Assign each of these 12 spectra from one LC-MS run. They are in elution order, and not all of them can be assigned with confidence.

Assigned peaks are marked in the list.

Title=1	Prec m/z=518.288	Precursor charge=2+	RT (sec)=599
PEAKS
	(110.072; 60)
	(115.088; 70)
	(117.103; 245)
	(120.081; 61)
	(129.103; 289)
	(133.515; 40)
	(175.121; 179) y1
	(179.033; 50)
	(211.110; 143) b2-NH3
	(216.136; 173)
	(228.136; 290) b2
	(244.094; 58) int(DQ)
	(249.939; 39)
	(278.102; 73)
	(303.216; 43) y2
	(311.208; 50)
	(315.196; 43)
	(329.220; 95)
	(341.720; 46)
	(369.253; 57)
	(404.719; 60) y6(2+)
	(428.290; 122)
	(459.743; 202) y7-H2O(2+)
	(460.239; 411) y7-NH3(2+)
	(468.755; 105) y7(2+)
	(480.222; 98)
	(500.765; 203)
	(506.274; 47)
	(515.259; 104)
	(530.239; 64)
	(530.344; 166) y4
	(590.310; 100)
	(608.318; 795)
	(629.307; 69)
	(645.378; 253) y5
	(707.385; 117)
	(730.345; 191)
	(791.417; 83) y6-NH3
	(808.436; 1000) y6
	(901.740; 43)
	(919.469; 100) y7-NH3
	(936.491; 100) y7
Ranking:
#1 VQYDQVKR - 99%
Calculated mass: 1034.5509 Da; Source protein: Initiator Rep protein WH1 domain-containing protein (C3Y92_20650, A0A4P6I6C8); Measured neutral mass: 1034.561 Da; Order not fixed by the main ion series: Q5-V6

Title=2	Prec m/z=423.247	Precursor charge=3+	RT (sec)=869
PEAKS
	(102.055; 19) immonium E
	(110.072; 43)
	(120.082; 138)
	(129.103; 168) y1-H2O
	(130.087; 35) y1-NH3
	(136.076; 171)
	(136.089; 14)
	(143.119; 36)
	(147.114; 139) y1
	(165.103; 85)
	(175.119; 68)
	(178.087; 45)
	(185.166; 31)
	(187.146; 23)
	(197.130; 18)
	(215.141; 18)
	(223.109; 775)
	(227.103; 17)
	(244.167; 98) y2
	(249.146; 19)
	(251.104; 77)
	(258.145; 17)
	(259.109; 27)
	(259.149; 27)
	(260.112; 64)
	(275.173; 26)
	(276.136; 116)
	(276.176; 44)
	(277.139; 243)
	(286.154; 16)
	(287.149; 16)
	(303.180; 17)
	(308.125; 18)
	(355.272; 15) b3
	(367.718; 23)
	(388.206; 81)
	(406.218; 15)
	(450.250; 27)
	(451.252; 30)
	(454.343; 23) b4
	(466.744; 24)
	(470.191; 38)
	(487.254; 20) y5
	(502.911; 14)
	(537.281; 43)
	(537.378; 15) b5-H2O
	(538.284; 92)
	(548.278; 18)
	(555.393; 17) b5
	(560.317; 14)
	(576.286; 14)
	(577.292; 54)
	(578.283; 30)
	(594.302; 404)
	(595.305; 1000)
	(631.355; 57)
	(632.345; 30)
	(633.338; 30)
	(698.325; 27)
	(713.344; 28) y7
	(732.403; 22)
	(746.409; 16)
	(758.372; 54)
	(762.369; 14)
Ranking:
#1 KIIVTPEAGDPK - 90%
Calculated mass: 1266.7184 Da; Source protein: DNA-directed RNA polymerase subunit beta' (rpoC, A0A4P6HIE3); Measured neutral mass: 1266.719 Da; Order not fixed by the main ion series: K1-I3, P6-E7, A8-D10
Probable second peptide in the scan: SYGSFQR (2+, m/z 422.70): y1 = 175.119, b2 = 251.104, y2 = 303.180, b3 = 308.125, y3 = 450.250, y4 = 537.281, y5 = 594.302

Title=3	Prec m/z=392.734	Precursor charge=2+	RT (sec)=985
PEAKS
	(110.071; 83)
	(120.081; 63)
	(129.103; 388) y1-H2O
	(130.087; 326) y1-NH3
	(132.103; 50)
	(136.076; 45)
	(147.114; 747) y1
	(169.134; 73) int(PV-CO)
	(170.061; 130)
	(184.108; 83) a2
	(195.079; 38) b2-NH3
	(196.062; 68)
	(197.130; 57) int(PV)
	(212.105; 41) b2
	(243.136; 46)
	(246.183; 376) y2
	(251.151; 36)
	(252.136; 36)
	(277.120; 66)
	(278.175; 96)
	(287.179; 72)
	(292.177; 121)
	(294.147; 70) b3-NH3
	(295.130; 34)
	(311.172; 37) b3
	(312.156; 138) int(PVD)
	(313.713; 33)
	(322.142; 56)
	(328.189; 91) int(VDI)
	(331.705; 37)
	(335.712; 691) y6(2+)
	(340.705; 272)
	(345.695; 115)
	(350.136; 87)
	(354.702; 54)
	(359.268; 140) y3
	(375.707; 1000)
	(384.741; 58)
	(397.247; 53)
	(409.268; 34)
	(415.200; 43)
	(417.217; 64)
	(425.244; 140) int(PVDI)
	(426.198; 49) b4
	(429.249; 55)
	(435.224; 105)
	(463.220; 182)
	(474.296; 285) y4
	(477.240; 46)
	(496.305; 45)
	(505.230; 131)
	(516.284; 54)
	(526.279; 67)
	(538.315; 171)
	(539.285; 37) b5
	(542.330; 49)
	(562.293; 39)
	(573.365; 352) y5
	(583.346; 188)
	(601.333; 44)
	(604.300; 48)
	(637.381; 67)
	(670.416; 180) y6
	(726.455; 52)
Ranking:
#1 NPVDIVK - 99%
Calculated mass: 783.4491 Da; Source protein: ABC transporter ATP-binding protein (C3Y92_17480, A0A4P6HNV0); Measured neutral mass: 783.453 Da; Order not fixed by the main ion series: none

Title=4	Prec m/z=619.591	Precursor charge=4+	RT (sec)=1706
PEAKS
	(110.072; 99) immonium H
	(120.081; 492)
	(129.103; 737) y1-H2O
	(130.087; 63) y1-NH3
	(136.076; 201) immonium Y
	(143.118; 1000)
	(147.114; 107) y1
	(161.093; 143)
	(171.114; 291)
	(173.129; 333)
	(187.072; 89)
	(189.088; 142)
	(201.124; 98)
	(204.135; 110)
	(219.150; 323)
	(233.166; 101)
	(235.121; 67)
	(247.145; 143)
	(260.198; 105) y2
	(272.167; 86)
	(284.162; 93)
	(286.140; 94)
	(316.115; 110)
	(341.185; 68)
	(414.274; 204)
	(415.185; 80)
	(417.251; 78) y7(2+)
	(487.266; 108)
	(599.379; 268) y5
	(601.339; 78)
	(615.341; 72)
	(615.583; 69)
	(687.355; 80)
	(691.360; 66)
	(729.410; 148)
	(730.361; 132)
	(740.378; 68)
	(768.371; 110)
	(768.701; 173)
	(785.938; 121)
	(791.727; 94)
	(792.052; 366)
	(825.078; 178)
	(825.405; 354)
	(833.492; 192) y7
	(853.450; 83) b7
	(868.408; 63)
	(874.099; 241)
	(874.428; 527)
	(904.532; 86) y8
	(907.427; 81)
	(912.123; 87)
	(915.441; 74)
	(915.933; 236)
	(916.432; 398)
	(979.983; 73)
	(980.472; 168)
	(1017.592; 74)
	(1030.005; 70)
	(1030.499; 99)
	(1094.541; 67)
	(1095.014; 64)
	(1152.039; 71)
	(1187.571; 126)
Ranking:
#1 KYDVAYLKDQAYLAPHPIELK - 90%
Calculated mass: 2474.3209 Da; Source protein: DUF1722 domain-containing protein (C3Y92_13615, A0A4P6HME1); Measured neutral mass: 2474.335 Da; Order not fixed by the main ion series: K1-L7, K8-L13, P15-H16, P17-E19

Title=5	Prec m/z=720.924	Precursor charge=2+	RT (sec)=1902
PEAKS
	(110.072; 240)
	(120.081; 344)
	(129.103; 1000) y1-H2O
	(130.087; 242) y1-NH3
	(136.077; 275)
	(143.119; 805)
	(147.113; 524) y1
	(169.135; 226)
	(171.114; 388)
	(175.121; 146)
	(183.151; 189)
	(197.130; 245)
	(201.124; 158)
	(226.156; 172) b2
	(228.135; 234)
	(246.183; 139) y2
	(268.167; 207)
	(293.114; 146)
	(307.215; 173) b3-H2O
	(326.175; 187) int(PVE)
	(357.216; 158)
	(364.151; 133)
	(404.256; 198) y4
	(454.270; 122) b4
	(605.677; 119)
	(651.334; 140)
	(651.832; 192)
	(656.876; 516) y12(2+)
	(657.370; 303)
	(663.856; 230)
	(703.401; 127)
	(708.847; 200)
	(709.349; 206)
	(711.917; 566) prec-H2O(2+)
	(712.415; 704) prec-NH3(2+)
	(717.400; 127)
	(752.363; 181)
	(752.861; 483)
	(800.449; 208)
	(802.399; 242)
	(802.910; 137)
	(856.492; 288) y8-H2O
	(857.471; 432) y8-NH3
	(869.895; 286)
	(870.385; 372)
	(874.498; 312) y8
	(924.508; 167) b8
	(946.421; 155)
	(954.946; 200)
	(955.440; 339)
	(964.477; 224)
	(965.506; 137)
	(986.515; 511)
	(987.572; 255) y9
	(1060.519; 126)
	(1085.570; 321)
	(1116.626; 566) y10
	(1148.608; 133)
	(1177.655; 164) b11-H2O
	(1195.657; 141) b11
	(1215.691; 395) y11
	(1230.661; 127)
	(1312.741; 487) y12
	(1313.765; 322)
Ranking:
#1 KPVEIDELLGTVK - 99%
Calculated mass: 1439.8235 Da; Source protein: Response regulator (C3Y92_02655, A0A4P6HGV2); Measured neutral mass: 1439.833 Da; Order not fixed by the main ion series: D6-L8, G10-T11

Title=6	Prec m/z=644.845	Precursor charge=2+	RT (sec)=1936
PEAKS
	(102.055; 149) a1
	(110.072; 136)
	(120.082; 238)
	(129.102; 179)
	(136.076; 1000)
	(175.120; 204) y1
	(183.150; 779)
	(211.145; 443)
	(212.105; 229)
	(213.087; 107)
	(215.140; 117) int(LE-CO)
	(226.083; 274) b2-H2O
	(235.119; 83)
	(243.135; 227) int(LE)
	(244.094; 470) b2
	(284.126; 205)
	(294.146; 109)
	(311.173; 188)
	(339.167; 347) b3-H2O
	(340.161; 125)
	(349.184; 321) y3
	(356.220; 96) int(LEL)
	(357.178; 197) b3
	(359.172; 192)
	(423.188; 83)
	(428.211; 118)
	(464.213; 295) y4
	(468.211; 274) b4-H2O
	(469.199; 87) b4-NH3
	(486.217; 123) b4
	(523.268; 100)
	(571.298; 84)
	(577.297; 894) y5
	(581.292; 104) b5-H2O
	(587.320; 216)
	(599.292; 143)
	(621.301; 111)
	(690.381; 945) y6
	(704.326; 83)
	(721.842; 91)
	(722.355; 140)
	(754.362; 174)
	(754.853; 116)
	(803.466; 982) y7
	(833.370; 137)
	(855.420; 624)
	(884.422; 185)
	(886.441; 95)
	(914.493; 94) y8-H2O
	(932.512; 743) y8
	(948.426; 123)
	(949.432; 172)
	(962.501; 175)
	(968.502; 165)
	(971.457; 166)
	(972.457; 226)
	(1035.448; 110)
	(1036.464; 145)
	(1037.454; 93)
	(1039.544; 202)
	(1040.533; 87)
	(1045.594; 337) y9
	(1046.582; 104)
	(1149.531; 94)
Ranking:
#1 ENLELILDSSR - 99%
Calculated mass: 1287.6670 Da; Source protein: Sensory/regulatory protein RpfC (C3Y92_08115, A0A4P6HJY6); Measured neutral mass: 1287.675 Da; Order not fixed by the main ion series: E1-N2

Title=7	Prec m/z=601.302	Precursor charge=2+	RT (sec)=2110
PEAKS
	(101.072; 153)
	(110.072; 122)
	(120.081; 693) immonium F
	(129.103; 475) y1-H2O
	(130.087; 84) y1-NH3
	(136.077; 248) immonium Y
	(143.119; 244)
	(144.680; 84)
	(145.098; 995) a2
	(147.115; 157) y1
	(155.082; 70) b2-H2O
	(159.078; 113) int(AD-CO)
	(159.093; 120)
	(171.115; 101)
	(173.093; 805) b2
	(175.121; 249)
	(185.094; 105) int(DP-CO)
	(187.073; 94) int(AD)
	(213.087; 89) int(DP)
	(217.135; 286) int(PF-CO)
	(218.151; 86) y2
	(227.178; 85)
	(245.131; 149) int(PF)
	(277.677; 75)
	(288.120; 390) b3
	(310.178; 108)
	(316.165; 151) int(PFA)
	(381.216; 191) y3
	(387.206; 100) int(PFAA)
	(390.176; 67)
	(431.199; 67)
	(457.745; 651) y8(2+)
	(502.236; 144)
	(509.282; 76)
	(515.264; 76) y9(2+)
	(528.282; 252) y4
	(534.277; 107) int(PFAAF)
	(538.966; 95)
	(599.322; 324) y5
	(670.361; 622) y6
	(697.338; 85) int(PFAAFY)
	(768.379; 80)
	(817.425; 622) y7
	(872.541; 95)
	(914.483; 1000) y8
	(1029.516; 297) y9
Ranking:
#1 TADPFAAFYAK - 99%
Calculated mass: 1200.5815 Da; Source protein: Alpha-2-macroglobulin (C3Y92_07020, A0A4P6HJG3); Measured neutral mass: 1200.589 Da; Order not fixed by the main ion series: T1-A2

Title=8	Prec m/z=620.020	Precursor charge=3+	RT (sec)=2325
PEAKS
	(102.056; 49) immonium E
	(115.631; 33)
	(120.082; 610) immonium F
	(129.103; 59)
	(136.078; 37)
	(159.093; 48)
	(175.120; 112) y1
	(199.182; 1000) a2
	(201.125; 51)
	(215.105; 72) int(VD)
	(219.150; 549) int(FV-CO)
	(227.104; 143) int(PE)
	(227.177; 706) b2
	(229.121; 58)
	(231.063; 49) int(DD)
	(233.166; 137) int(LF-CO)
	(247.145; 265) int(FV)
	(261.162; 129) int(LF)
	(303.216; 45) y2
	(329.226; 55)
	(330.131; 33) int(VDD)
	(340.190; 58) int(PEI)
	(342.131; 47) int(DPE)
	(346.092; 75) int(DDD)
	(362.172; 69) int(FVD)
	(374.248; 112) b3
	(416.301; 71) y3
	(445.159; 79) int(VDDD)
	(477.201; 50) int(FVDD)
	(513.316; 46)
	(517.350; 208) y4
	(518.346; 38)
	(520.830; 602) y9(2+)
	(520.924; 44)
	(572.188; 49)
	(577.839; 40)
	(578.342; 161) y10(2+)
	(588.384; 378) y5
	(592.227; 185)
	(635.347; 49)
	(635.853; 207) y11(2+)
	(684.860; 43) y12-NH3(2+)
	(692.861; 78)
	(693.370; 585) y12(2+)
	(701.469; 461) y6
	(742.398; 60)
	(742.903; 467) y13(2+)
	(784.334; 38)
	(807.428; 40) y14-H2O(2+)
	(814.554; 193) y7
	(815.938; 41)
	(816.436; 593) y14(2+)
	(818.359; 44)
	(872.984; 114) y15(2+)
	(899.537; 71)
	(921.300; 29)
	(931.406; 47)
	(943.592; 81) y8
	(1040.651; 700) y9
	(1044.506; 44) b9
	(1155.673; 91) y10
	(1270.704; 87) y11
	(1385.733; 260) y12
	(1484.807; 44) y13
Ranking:
#1 ILFVDDDPEILATLKR - 99%
Calculated mass: 1857.0248 Da; Source protein: Histidine kinase (C3Y92_18390, A0A4P6HUE2); Measured neutral mass: 1857.038 Da; Order not fixed by the main ion series: none

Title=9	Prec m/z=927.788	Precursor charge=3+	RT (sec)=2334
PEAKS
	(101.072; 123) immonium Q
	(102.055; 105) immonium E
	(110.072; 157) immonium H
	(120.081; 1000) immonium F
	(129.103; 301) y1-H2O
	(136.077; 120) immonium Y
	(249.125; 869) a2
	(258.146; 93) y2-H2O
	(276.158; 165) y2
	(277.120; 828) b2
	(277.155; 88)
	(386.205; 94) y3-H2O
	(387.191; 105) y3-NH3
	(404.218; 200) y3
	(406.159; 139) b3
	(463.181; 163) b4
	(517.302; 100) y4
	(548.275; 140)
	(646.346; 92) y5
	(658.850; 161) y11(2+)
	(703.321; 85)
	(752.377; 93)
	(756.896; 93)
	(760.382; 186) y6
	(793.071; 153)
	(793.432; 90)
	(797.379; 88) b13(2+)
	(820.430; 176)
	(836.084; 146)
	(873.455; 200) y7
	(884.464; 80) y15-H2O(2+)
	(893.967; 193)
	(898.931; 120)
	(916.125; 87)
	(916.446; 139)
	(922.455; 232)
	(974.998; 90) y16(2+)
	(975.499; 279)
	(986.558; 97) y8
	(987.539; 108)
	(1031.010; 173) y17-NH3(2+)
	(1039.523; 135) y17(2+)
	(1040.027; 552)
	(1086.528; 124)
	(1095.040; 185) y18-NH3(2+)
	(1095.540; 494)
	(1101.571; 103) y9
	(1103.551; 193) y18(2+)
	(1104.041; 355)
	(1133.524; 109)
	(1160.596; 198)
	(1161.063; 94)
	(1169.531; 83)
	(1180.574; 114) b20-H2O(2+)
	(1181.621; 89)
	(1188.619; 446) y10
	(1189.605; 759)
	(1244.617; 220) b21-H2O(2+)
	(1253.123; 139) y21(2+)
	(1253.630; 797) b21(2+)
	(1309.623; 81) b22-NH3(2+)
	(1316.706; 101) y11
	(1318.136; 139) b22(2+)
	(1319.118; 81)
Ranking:
#1 FEEGLQEYFHNAKSDILNEIQEK - 99%
Calculated mass: 2780.3293 Da; Source protein: ATP synthase subunit alpha (atpA, A0A4P6HP40); Measured neutral mass: 2780.342 Da; Order not fixed by the main ion series: F1-E2, Y8-A12

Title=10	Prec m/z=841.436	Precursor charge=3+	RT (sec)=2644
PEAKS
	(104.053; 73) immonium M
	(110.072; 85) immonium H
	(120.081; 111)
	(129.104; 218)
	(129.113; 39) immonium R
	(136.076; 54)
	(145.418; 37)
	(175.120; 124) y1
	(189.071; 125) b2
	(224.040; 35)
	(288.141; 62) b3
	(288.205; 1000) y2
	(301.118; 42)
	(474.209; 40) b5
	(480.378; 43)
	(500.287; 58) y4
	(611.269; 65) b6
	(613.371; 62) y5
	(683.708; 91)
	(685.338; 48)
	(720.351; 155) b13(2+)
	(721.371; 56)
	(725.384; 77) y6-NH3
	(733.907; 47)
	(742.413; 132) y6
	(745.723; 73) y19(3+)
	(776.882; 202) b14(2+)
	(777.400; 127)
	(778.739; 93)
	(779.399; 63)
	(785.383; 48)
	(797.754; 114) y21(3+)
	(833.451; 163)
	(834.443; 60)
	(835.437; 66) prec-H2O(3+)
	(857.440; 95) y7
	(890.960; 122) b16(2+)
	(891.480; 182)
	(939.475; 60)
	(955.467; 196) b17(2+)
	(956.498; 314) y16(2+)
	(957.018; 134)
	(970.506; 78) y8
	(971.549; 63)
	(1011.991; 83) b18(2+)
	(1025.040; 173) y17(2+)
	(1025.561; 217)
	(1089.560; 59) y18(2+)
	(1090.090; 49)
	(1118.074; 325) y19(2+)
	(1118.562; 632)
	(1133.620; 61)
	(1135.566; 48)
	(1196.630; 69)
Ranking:
#1 MGVGEHMDIIREALIDEIPDIR - 99%
Calculated mass: 2521.2669 Da; Source protein: PBS lyase (C3Y92_05185, A0A4P6HI03); Measured neutral mass: 2521.286 Da; Order not fixed by the main ion series: M7-A13, P19-D20

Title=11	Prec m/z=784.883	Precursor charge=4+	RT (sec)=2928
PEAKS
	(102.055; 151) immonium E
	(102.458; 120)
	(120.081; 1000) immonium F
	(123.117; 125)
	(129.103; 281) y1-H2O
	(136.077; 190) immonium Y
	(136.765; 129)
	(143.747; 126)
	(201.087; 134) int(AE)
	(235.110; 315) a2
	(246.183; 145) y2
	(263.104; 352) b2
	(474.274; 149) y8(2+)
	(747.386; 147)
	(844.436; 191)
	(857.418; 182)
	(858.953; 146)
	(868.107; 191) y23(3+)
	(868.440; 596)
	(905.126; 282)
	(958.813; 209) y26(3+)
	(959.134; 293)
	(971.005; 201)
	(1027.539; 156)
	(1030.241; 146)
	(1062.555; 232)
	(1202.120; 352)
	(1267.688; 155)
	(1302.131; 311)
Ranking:
#1 FDSGQAEYDAIVKAMGDYLDSKQNMLVK - 60%
Measured neutral mass: 3135.503 Da

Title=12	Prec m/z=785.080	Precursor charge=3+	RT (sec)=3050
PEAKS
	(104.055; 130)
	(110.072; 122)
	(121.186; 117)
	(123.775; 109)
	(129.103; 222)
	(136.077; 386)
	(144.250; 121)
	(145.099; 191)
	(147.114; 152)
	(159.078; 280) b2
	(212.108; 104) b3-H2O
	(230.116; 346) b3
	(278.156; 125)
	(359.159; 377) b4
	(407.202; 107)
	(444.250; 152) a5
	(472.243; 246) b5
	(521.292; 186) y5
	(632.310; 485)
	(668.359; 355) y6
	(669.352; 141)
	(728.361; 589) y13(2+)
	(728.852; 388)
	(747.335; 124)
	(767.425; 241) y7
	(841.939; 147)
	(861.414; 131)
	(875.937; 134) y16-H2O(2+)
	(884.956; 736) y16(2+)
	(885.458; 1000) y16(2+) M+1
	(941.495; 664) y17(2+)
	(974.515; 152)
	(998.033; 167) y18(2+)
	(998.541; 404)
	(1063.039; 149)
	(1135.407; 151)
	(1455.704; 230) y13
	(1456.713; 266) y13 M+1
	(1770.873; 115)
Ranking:
#1 TGAELLSLISDDENKVFGAAFR - 90%
Calculated mass: 2352.1961 Da; Source protein: Peptidase M16 (C3Y92_01585, A0A4P6HFW0); Measured neutral mass: 2352.218 Da; Order not fixed by the main ion series: T1-G2, S7-I9, S10-K15, G18-R22

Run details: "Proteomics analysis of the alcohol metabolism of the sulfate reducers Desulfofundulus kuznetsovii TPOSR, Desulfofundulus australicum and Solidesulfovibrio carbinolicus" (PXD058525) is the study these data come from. Digested with trypsin. Instrument: Orbitrap Exploris 480 (fragmentation by HCD).